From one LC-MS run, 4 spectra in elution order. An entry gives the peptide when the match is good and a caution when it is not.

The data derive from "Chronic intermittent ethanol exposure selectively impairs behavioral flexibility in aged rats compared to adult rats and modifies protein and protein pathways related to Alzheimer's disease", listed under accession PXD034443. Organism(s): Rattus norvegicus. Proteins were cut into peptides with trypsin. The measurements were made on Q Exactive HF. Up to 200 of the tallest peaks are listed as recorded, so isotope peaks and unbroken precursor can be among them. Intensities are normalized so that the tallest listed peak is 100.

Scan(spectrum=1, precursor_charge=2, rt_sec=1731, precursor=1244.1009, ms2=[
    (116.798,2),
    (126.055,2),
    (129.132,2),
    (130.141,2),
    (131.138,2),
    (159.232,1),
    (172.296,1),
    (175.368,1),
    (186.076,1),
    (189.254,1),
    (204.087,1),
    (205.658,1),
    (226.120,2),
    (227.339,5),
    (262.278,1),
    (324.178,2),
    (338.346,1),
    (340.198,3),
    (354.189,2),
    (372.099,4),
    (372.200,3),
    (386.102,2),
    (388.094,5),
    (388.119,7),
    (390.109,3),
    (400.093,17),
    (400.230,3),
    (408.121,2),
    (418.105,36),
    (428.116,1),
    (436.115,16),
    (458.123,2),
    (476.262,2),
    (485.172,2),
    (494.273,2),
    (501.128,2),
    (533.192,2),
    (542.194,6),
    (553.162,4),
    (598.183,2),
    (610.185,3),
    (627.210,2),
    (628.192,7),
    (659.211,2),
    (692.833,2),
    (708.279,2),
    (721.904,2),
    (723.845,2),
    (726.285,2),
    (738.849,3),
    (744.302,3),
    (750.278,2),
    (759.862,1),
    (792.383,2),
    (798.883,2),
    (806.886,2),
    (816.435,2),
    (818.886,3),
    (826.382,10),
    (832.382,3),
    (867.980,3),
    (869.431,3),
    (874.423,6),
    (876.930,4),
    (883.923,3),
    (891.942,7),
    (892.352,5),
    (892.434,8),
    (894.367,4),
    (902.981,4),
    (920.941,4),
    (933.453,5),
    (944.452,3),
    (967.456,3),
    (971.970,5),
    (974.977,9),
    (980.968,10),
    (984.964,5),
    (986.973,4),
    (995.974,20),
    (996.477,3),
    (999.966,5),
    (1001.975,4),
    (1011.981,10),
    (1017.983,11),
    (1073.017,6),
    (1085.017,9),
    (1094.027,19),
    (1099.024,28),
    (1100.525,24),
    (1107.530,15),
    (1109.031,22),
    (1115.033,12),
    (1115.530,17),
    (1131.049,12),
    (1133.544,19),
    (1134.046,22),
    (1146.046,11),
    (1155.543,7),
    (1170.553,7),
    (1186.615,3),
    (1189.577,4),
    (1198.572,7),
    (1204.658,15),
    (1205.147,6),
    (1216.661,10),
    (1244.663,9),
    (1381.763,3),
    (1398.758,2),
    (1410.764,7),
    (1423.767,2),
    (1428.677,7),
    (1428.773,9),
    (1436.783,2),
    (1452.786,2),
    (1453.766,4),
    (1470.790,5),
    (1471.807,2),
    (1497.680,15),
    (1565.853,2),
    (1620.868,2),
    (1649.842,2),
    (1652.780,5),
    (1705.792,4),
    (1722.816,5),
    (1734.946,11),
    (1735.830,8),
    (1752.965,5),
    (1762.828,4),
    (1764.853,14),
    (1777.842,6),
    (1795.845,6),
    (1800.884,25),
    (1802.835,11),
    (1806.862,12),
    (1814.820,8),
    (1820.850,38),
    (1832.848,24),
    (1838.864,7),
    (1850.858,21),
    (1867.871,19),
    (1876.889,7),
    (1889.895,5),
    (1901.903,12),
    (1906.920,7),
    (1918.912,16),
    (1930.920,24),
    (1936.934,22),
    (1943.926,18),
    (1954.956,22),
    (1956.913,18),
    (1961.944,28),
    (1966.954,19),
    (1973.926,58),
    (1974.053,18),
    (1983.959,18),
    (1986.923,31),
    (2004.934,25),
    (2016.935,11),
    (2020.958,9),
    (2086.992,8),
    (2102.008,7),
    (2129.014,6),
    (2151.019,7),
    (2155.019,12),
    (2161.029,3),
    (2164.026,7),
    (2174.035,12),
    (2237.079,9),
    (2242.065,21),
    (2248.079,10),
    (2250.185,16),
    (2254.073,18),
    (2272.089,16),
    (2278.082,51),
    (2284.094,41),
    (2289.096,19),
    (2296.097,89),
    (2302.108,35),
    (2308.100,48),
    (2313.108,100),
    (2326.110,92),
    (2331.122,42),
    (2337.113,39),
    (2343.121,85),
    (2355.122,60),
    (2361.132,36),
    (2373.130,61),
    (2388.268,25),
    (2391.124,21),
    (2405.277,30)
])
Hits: not identified

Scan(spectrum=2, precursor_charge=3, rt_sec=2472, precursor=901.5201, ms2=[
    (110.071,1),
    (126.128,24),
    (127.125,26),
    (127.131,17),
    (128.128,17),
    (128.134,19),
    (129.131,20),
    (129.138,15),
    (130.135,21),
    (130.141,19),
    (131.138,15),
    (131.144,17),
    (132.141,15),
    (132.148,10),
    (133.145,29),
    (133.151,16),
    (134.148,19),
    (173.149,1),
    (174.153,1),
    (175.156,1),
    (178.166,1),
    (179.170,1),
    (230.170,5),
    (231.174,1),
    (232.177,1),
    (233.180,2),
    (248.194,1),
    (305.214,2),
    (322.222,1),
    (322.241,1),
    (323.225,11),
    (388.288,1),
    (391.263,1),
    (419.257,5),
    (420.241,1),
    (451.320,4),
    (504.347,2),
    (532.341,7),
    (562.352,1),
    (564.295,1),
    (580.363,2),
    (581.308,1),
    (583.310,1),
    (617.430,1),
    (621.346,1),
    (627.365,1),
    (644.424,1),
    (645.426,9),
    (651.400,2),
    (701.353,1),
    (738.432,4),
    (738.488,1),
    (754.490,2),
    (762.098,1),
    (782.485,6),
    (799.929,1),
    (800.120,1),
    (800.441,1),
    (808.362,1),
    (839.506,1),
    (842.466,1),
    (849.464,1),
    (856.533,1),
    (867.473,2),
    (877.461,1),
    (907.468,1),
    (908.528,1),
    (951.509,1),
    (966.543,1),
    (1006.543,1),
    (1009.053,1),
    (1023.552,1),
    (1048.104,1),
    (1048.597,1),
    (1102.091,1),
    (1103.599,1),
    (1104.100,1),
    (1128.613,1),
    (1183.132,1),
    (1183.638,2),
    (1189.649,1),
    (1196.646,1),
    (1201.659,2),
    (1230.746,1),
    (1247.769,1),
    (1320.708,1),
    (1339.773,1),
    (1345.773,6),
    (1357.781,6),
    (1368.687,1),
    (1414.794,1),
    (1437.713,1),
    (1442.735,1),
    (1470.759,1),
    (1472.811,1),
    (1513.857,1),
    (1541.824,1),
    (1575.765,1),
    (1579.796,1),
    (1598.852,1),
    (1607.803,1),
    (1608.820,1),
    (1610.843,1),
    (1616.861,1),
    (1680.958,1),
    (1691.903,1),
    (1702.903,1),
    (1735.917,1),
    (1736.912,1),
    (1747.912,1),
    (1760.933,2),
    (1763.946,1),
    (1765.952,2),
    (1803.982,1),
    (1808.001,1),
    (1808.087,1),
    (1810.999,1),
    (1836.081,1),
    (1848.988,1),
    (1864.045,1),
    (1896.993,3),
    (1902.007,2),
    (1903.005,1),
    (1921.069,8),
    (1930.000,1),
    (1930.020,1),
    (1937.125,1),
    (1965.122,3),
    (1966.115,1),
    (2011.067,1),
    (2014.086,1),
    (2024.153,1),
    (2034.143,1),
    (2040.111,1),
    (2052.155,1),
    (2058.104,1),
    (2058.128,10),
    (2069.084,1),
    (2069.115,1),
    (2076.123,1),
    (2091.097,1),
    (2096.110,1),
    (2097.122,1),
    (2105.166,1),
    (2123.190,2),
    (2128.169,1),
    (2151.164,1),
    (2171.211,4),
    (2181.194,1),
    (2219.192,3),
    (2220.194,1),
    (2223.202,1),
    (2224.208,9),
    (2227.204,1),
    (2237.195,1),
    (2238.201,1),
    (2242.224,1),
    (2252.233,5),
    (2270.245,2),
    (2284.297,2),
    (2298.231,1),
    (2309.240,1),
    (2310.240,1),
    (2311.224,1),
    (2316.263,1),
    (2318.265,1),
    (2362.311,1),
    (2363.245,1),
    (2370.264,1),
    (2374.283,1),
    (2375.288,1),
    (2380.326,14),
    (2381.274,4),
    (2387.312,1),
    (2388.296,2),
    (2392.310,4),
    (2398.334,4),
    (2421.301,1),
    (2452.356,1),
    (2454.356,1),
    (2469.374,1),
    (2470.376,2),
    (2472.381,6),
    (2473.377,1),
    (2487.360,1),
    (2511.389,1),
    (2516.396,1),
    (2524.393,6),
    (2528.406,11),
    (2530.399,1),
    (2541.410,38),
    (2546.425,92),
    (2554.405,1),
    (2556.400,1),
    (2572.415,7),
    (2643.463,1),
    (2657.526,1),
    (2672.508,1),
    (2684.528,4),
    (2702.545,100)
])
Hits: no confident match

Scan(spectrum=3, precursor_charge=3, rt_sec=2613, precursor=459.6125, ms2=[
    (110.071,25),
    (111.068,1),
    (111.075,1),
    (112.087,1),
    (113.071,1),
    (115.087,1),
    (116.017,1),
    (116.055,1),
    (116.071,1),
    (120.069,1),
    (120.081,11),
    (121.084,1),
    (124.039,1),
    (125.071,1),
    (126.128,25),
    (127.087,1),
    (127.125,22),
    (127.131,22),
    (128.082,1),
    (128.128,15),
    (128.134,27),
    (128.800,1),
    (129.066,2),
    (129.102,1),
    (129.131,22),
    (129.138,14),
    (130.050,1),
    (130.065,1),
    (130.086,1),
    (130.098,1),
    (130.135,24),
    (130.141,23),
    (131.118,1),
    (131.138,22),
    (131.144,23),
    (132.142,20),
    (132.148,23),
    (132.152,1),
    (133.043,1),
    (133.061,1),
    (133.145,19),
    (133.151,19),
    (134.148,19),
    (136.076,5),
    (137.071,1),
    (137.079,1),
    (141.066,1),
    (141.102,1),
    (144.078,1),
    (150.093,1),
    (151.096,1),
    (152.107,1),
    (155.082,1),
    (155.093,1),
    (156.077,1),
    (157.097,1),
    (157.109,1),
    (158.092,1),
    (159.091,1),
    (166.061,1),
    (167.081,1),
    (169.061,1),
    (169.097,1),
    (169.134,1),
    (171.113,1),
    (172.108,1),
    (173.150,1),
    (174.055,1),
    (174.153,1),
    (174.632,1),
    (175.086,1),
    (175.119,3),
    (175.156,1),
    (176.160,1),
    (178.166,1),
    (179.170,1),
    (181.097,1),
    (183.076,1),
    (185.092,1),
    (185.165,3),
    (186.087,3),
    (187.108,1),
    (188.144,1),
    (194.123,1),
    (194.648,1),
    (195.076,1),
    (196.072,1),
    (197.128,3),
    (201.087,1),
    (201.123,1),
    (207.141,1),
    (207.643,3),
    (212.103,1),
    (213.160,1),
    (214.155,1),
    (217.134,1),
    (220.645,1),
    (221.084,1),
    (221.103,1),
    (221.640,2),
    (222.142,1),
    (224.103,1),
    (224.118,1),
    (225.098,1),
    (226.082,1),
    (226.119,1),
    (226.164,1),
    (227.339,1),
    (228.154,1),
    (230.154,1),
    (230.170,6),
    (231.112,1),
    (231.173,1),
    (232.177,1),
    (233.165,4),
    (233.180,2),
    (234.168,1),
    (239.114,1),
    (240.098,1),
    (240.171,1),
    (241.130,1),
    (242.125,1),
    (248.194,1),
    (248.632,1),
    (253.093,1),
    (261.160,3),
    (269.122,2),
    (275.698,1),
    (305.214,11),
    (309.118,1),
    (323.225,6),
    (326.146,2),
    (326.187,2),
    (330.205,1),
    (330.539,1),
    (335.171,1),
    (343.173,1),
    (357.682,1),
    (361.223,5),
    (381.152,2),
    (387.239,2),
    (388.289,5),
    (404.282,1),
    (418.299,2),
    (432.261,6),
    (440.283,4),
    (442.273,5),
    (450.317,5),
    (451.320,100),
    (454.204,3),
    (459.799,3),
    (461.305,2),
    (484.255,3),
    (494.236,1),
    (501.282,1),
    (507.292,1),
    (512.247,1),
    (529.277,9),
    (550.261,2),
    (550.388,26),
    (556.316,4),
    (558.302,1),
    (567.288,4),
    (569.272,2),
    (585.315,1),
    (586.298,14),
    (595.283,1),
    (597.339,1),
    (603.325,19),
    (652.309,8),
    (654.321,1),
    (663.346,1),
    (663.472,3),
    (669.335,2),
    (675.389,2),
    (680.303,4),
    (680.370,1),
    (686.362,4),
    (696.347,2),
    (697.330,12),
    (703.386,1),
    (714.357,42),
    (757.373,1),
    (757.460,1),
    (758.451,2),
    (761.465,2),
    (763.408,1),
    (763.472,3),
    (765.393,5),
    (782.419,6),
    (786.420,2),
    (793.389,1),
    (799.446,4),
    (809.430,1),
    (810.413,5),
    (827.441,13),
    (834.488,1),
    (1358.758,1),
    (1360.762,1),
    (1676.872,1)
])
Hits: no confident match

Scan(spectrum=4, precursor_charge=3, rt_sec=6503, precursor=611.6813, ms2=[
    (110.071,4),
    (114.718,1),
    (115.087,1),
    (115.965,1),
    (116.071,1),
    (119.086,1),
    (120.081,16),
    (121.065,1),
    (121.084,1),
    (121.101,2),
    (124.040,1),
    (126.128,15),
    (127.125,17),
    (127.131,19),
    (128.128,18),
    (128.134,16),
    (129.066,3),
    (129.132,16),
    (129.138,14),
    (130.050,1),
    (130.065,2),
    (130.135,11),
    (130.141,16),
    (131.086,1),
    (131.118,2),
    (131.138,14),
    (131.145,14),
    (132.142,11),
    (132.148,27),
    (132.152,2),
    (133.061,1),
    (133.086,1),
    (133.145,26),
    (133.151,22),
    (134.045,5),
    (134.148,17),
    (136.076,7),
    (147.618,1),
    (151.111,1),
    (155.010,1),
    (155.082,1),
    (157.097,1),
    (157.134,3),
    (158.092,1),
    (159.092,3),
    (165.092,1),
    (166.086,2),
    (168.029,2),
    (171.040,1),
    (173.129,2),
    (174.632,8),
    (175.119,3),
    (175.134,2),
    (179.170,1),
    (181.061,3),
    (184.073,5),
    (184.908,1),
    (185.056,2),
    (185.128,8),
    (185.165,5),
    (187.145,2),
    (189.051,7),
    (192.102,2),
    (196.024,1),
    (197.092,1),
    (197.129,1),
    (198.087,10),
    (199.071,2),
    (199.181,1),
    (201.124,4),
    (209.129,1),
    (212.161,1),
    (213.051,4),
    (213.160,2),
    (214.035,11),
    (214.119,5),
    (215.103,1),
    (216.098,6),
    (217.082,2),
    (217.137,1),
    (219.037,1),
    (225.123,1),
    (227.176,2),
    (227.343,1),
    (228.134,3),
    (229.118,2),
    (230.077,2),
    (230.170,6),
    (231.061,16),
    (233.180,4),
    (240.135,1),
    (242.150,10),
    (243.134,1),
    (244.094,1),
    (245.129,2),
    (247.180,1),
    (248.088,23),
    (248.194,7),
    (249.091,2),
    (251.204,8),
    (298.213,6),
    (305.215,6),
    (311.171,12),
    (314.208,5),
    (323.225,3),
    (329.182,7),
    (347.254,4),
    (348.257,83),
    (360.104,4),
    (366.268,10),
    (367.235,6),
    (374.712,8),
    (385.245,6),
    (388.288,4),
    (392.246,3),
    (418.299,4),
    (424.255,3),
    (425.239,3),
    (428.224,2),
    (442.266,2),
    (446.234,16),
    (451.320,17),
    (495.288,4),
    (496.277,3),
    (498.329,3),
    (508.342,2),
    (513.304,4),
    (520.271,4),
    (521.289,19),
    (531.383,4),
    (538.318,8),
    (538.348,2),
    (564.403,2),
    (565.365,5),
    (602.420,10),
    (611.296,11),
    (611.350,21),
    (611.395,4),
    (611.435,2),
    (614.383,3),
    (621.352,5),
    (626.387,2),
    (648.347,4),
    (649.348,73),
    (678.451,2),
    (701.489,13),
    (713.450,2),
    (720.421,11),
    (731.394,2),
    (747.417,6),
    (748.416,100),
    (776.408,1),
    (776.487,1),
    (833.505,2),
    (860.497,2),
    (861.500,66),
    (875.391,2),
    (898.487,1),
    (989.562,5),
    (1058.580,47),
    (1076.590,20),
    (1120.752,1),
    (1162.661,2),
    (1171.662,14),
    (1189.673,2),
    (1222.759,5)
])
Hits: not identified